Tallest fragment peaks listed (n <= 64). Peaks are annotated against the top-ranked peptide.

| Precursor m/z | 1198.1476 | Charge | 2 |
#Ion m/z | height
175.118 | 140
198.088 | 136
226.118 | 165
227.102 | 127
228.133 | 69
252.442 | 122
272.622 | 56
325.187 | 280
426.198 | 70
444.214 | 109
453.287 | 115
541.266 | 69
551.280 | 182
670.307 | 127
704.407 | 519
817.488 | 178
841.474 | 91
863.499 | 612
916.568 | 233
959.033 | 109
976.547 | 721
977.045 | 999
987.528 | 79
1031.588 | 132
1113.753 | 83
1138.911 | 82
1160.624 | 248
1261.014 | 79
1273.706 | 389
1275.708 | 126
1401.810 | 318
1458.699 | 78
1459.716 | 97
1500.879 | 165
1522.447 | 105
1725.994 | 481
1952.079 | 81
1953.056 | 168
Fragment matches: 175.118 = y1 +R, 704.407 = y6, 817.488 = y7 +L, 916.568 = y8 +V, 1031.588 = y9 +D, 1160.624 = y10 +E, 1273.706 = y11 +L, 1401.810 = y12 +K, 1500.879 = y13 +V, 1725.994 = y15 +PQ, 863.499 = y15 2+, 1952.079 = y17 +PE, 976.547 = y17 2+, 444.214 = b5, 541.266 = b6 +P, 670.307 = b7 +E, 198.088 = b3-H2O, 426.198 = b5-H2O, 226.118 = int. PQ, 227.102 = int. PE, 228.133 = int. QV, 325.187 = int. PQV, 551.280 = int. PEPQV, 977.045 = y17 2+ isotope
What it could be:
1. GSALDPEPQVKLEDVLPLAFTR (almost certain, 99%)
Chemical formula: C108H175N27O34
Monoisotopic mass: 2394.2795 Da
Mass error: +0.5 ppm
Matched intensity: 82%
Bonds covered: 12 of 21
Protein: Heterochromatin protein 1-binding protein 3 (Hp1bp3, Q3TEA8)
Residues: 248-269

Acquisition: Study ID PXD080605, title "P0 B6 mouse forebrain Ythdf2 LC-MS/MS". The biological material was derived from Mus musculus. The study identifies proteins that interact with the m6A reader Ythdf2 in newborn (P0) mouse forebrain, and asks how m6A loss changes these interactions. Forebrain lysates from Mettl14 Nestin-Cre conditional knockout and wild-type mice were immunoprecipitated with an anti-Ythdf2 antibody or with control IgG, and the bound proteins were analysed by LC-MS/MS. The peptides result from digestion with trypsin. For these measurements the instrument was Q Exactive Plus and fragmentation was done by HCD.